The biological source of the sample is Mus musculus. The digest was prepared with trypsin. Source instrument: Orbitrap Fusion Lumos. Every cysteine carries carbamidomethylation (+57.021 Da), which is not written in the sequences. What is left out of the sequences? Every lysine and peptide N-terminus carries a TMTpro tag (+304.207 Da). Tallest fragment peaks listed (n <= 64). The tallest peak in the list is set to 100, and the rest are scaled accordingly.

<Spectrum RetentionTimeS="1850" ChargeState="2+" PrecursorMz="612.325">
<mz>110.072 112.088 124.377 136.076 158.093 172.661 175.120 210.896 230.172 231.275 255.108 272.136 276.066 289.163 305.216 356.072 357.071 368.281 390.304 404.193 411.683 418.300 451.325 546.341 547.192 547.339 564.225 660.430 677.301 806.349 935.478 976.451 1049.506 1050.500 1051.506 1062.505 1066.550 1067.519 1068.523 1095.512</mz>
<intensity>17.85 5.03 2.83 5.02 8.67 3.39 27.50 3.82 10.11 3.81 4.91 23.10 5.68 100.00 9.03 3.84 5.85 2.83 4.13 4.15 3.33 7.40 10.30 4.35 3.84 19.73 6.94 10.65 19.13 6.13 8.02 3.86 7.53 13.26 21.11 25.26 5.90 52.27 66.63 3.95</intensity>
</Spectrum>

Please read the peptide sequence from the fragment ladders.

The precursor ion (m/z 612.325, charge 2+) has a neutral mass of 1222.635 Da.

y ladder as read from the C-terminus, with water plus a proton (19.018) as the base:
y1 175.120: +156.102 = R
y2 289.163: +114.043 = N
y3 404.193: +115.030 = D
y4 564.225: +160.032 = C(+57.02)
y5 677.301: +113.076 = L/I
y6 806.349: +129.048 = E
From the final y ion to the full peptide (MH+): 417.29 = L/I with the terminal +304.21

Stepping through the b ions from the N-terminus, beginning from a proton (1.007):
b1 418.300: +417.293 = L/I with the terminal +304.21
b2 547.339: +129.039 = E
b3 660.430: +113.091 = L/I
b5 935.478: +275.048 = perhaps C(+57.02) + D (order unknown)
b6 1049.506: +114.028 = N
Final b -> MH+ less water: 156.13 = R

The peptide in the match is LELCDNR, at 1222.630 Da by calculation. The mass differences alone cannot distinguish L from I.

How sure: confident
Peak identities:
| m/z | ion |
|---|---|
| 112.088 | imm. R-NH3 |
| 158.093 | y1-NH3 |
| 175.120 | y1 |
| 272.136 | y2-NH3 |
| 276.066 | int(CD) |
| 289.163 | y2 |
| 305.216 | tag ion |
| 390.304 | a1 |
| 404.193 | y3 |
| 418.300 | b1 |
| 547.192 | y4-NH3 |
| 547.339 | b2 |
| 564.225 | y4 |
| 660.430 | b3 |
| 677.301 | y5 |
| 806.349 | y6 |
| 935.478 | b5 |
| 1049.506 | b6 |